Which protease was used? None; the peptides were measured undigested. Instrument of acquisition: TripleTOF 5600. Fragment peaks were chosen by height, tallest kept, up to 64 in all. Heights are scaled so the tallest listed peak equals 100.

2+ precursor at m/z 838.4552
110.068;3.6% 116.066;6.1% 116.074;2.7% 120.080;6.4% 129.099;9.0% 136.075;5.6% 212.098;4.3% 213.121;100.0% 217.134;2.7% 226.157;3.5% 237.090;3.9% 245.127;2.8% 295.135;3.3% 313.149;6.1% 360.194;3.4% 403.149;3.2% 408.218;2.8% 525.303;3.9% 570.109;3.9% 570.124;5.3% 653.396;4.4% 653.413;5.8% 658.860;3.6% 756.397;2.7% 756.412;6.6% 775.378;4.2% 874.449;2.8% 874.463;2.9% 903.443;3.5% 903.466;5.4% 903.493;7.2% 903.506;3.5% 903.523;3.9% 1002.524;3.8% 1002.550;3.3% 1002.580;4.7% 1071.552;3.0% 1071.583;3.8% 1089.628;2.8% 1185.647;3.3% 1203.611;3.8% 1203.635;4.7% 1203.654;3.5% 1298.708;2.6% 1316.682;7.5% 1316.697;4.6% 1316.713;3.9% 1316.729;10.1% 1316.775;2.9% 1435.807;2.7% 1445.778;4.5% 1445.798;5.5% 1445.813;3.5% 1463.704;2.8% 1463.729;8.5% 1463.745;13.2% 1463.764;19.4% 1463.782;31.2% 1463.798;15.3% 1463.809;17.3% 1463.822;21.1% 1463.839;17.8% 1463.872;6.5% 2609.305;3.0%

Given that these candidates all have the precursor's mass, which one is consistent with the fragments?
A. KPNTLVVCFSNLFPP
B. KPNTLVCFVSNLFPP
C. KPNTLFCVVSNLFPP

Candidate B: KPNTLVCFVSNLFPP. Matched b and y ions: 10 for A, 12 for B and 10 for C.

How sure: 0.99
Fragment annotation: {"116.074": "y1", "120.080": "imm. F", "213.121": "y2", "226.157": "b2", "295.135": "internal-PNT-H2O", "313.149": "internal-PNT", "360.194": "y3", "525.303": "internal-PNTLV", "653.396": "b6", "658.860": "b12++", "756.397": "y7-NH3", "756.412": "b7", "903.466": "b8", "1002.550": "b9", "1071.552": "b10-H2O", "1185.647": "b11-H2O", "1203.611": "b11", "1298.708": "b12-H2O", "1316.697": "b12", "1445.778": "b13-H2O", "1463.764": "b13"}